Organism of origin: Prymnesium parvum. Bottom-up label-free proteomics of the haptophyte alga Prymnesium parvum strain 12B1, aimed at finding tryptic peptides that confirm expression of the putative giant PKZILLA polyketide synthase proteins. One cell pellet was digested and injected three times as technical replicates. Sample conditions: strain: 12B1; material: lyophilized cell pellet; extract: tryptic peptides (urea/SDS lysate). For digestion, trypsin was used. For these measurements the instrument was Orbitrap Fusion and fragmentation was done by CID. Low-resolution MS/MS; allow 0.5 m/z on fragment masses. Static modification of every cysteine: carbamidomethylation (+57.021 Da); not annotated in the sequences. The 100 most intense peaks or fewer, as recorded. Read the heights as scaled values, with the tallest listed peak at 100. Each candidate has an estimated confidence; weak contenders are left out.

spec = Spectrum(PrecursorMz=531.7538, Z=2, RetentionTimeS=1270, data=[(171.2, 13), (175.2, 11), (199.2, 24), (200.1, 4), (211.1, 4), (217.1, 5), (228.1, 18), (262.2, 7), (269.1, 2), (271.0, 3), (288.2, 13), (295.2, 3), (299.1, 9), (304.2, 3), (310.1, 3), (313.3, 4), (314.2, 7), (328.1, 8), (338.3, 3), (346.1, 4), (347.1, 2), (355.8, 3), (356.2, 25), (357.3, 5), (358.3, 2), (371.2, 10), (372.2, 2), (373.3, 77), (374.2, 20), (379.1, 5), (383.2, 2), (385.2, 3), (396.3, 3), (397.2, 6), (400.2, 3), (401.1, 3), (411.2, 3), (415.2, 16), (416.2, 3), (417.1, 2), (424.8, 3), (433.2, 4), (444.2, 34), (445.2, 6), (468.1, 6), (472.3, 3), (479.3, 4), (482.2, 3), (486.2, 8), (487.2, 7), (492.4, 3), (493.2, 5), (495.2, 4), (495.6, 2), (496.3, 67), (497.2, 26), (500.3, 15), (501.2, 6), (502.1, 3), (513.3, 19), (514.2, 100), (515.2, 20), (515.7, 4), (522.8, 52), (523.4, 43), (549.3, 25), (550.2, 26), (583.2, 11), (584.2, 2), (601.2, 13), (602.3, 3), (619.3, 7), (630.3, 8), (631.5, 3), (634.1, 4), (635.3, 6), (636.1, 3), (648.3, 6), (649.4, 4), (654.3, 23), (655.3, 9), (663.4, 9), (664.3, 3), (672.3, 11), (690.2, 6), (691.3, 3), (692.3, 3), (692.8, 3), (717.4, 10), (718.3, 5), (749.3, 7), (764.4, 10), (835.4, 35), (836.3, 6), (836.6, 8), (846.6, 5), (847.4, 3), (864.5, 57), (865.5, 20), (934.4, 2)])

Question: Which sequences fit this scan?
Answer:
- ESESVSAPTR [0.99]

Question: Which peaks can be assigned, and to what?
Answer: 175.2 -> y1, 373.3 -> y3, 444.2 -> y4, 630.3 -> y6, 717.4 -> y7, 217.1 -> b2, 346.1 -> b3, 433.2 -> b4, 619.3 -> b6, 690.2 -> b7, 356.2 -> y3-NH3, 513.3 -> y5-H2O, 199.2 -> b2-H2O, 328.1 -> b3-H2O, 415.2 -> b4-H2O, 601.2 -> b6-H2O, 672.3 -> b7-H2O, 514.2 -> b5-H2O or y5-NH3, 522.8 -> p-H2O 2+, 357.3 -> y3-NH3 13C, 374.2 -> y3 13C, 416.2 -> b4-H2O 13C, 445.2 -> y4 13C, 602.3 -> b6-H2O 13C, 631.5 -> y6 13C, 691.3 -> b7 13C, 718.3 -> y7 13C

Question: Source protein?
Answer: Uncharacterized protein (AB1Y20_001442, A0AB34K8E6), residues 65 to 74.